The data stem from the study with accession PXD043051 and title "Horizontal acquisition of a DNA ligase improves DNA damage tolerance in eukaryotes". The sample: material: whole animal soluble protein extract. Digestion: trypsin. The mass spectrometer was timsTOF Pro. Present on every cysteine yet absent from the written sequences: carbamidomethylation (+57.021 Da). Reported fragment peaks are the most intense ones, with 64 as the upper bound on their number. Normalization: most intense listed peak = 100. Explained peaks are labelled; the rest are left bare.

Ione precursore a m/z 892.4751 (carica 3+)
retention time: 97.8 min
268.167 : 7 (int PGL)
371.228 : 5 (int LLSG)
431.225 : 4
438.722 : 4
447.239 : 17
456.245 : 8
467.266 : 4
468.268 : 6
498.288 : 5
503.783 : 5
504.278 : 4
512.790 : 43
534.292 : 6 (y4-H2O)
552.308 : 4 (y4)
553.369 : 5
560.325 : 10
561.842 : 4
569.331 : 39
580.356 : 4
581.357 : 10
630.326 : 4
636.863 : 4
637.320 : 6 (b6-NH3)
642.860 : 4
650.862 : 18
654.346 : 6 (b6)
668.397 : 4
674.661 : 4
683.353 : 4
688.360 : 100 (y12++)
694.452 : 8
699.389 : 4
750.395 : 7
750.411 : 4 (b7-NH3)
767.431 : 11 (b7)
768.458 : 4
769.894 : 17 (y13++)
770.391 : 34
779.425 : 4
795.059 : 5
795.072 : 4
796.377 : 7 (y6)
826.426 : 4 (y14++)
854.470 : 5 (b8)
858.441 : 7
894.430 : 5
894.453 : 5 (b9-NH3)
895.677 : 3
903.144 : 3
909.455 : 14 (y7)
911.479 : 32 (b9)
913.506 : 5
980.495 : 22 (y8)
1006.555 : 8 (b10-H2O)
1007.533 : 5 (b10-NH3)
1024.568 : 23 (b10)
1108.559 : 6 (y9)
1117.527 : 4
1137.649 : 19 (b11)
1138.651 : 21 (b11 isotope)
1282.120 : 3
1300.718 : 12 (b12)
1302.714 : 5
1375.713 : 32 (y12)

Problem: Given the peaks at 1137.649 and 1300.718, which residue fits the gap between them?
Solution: Between the peaks lies a gap of 163.069, matching tyrosine (Y), for which the residue mass is 163.063.

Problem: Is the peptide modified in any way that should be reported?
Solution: None.

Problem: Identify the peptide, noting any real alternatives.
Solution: QVESPLLSGLLYPGLQALDEEYLK
Posterior probability: 99%

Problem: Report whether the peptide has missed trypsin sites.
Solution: Zero missed sites.

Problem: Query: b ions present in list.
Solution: b6, b7, b8, b9, b10, b11 and b12.

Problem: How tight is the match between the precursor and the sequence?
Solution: We calculate m/z 892.4775, so the error is -2.6 ppm.